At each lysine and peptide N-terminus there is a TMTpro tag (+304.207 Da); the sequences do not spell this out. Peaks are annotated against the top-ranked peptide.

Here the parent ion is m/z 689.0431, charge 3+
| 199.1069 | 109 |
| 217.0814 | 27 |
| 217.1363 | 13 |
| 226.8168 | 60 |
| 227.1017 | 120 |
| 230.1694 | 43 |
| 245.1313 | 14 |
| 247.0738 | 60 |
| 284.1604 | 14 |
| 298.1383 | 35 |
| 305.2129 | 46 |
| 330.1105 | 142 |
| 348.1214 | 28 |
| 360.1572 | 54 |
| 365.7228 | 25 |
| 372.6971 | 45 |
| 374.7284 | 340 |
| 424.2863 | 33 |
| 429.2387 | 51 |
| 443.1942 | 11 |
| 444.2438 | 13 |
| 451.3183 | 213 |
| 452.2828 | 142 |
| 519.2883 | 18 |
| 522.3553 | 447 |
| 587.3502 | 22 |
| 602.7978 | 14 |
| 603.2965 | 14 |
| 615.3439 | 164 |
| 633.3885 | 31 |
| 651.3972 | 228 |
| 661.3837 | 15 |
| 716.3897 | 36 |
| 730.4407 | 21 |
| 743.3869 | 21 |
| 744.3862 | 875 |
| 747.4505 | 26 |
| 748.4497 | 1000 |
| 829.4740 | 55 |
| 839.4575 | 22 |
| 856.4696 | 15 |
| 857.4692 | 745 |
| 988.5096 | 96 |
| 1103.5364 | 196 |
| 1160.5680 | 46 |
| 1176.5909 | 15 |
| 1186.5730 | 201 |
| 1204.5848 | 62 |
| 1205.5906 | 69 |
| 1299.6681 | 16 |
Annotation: 451.3183: y1 +K | 522.3553: y2 +A | 651.3972: y3 +E | 748.4497: y4 +P | 374.7284: y4++ | 452.2828: b1 +F | 615.3439: b2 +Y | 744.3862: b3 +E | 857.4692: b4 +I | 988.5096: b5 +M | 1103.5364: b6 +D | 1204.5848: b7 +T | 633.3885: y3-H2O | 730.4407: y4-H2O | 365.7228: y4-H2O++ | 839.4575: b4-H2O | 1186.5730: b7-H2O | 1299.6681: b8-H2O | 424.2863: a1 | 587.3502: a2 | 716.3897: a3 | 829.4740: a4 | 1176.5909: a7 | 199.1069: internal PE-CO | 217.0814: internal DT | 217.1363: internal IM-CO | 227.1017: internal PE | 245.1313: internal IM | 247.0738: internal MD | 298.1383: internal PEA | 330.1105: internal MDT-H2O | 348.1214: internal MDT | 360.1572: internal IMD | 305.2129: whole tag | 1205.5906: b7 isotope
Proposed sequence: FYEIMDTIPEAK
Conf.: 0.99
Mass error: -1.2 ppm
Bond coverage: 11 of 11
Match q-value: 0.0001
Source protein: Putative globin (Bd2638, Q6MJX8)
Location: 24-35
Residues whose order the peaks leave open: none

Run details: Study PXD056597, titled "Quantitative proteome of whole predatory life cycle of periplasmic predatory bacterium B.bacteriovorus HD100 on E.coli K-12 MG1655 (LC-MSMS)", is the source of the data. The sample is from Bdellovibrio bacteriovorus HD100. Sample details: strain: HD100 and K-12 MG1655; material: cell pellet; genotype: wild type; medium: Ca/HEPES buffer. The enzyme used for digestion was trypsin. Tandem mass spectra were obtained on Orbitrap Fusion Lumos.